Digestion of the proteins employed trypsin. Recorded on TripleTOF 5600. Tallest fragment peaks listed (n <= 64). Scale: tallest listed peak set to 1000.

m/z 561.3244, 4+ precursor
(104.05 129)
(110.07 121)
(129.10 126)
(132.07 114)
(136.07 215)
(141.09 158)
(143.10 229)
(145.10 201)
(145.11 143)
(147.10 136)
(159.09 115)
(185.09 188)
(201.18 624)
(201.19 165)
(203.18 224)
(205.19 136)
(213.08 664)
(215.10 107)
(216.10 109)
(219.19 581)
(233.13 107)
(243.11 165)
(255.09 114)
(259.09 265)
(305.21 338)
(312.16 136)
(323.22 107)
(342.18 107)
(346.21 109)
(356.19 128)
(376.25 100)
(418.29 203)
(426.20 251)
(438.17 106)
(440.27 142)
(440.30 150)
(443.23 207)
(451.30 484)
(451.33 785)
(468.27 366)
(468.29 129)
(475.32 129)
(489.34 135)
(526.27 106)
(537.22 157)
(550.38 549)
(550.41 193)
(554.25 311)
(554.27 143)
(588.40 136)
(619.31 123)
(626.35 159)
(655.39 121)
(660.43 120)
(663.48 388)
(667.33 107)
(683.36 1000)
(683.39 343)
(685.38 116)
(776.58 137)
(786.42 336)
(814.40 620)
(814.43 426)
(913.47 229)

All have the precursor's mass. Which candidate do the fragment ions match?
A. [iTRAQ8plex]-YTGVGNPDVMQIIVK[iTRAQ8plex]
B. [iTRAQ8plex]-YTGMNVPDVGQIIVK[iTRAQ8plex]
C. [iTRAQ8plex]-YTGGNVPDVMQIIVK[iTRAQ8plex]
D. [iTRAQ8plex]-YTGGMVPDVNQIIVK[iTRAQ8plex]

D
A count of matched b and y ions gives 5 for A, 5 for B, 6 for C and 8 for D.

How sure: very high, 99%
Annotated peaks:
m/z 104.05: M immonium
m/z 305.21: tag ion
m/z 312.16: internal-VPD
m/z 426.20: internal-PDVN
m/z 440.27: a1
m/z 451.33: y1
m/z 468.27: b1
m/z 550.38: y2
m/z 554.25: internal-PDVNQ
m/z 626.35: b3
m/z 663.48: y3
m/z 683.36: b4
m/z 814.40: b5
m/z 913.47: b6